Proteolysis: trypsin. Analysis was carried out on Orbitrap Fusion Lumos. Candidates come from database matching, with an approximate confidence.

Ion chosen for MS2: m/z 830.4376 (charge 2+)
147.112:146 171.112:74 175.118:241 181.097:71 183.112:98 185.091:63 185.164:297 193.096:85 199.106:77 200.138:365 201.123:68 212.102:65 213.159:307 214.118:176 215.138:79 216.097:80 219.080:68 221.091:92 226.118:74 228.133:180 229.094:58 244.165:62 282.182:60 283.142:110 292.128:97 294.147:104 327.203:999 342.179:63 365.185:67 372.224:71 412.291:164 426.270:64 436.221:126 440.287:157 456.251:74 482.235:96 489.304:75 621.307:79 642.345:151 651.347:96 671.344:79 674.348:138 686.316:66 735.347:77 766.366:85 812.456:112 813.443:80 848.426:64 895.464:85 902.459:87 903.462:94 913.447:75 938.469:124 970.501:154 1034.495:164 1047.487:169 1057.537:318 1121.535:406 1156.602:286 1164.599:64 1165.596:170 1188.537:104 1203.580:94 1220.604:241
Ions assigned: 147.112 is y1, 294.147 is y2, 365.185 is y3, 436.221 is y4, 621.307 is y6, 735.347 is y7, 848.426 is y8, 1034.495 is y10, 1121.535 is y11, 1220.604 is y12, 213.159 is b2, 327.203 is b3, 440.287 is b4, 812.456 is b8, 372.224 is y4-CH4SO, 671.344 is y7-CH4SO, 970.501 is y10-CH4SO, 1156.602 is y12-CH4SO, 1203.580 is y12-NH3, 185.164 is a2, 412.291 is a4, 214.118 is int. AAA, 342.179 is int. LNN, 426.270 is int. VNIV
Peptide: IVNIVSGELNNAAAM[+15.9949]K, 99%
Modified residues: oxidation on M15
Monoisotopic mass: 1658.8662 Da
Error: -3.3 ppm
Intensity explained: 51%
Backbone bonds with an ion: 12 of 15